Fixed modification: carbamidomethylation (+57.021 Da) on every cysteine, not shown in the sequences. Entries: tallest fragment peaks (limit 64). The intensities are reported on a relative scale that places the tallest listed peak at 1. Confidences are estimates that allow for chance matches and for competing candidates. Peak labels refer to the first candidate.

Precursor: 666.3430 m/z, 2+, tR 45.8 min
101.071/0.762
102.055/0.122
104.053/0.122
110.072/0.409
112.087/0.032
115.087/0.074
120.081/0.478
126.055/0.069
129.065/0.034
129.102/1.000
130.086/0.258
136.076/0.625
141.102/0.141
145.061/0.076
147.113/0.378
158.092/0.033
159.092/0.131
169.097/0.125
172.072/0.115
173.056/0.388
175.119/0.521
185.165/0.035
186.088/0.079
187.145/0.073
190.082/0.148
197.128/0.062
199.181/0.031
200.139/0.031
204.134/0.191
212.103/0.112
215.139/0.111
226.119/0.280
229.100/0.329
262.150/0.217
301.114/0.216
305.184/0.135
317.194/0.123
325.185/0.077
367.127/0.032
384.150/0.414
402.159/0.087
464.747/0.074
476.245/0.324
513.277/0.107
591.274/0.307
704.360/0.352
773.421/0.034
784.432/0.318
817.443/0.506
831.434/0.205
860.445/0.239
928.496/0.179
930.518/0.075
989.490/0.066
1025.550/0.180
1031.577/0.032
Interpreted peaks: 147.11: y(1), 204.13: y(2), 305.18: y(3), 476.25: y(5), 591.27: y(6), 704.36: y(7), 817.44: y(8), 930.52: y(9), 1031.58: y(10), 173.06: b(2), 301.11: b(3), 402.16: b(4), 129.10: y(1)-H2O, 130.09: y(1)-NH3, 384.15: b(4)-H2O, 145.06: a(2), 101.07: imm(Q)
Possible sequences: {"DGQTILLDGNTGK": "99%"}
PTMs: none
Calculated monoisotopic mass: 1330.6729 Da
Matched intensity: 47%
Backbone bonds with an ion: 10 of 12
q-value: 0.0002
Stretches of unproven order: D1-G2, G9-N10

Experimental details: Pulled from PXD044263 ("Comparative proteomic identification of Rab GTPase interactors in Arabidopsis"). The sample was taken from Arabidopsis thaliana. Recorded for this sample: strain: Col-0; material: roots; treatment: naphthyl acetic acid; dose: 5 µM; time: 3 days after treatment (17 days growth); medium: 0.3x Murashige and Skoog, 1% sucrose, liquid; extract: anti-GFP co-immunoprecipitation of crosslinked microsomes. Peptides were produced with trypsin as the protease. Spectrometer: Q Exactive.